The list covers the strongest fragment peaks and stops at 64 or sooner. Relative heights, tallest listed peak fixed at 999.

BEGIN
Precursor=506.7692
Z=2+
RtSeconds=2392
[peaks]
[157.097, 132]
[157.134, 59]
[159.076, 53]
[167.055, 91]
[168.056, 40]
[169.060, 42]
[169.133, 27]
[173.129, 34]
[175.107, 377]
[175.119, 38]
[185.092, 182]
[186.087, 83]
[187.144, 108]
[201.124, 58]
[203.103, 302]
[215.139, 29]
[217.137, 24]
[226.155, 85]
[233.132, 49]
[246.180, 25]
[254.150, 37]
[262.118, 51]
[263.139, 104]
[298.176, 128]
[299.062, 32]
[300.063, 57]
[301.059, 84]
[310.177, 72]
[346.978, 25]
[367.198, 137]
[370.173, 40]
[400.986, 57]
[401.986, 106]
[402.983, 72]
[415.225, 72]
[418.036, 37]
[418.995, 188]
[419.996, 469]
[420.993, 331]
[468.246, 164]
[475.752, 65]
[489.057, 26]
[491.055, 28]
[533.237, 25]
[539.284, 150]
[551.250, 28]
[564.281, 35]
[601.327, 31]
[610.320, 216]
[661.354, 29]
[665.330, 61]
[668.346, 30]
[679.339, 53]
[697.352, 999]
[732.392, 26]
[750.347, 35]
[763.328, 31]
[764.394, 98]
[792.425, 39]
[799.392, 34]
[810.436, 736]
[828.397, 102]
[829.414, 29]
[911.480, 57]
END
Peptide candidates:
#1 TTISAATGYK: 99%
Elemental formula: C44H73N11O16; Monoisotopic mass: 1011.5237 Da; Precursor error: +0.2 ppm; Backbone bonds with an ion: 8 of 9; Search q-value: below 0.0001; Species: Aquifex aeolicus; Neutral mass: 1011.524 Da
Labelled peaks: 310.18 y2, 367.20 y3, 468.25 y4, 539.28 y5, 610.32 y6, 697.35 y7, 810.44 y8, 911.48 y9, 203.10 b2, 679.34 y7-H2O, 792.43 y8-H2O, 185.09 b2-H2O, 298.18 b3-H2O, 175.11 a2, 159.08 internal-SA, 173.13 internal-IS-CO, 187.14 internal-TI-CO, 201.12 internal-IS, 215.14 internal-TI

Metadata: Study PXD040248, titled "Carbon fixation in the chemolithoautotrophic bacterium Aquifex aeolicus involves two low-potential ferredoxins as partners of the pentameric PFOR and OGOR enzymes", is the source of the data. The biological source of the sample is Aquifex aeolicus. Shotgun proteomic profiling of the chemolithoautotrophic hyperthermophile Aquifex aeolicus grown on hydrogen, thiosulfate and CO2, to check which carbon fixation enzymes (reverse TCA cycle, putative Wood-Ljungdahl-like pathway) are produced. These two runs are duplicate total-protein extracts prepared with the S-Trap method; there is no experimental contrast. Conditions of this sample: strain: VF5; material: cells; medium: SME mineral medium with thiosulfate under H2/CO2; time: late exponential phase; extract: total protein extract (5% SDS), S-Trap digestion. Cleaved with trypsin. Instrument: Q Exactive (fragmentation by HCD).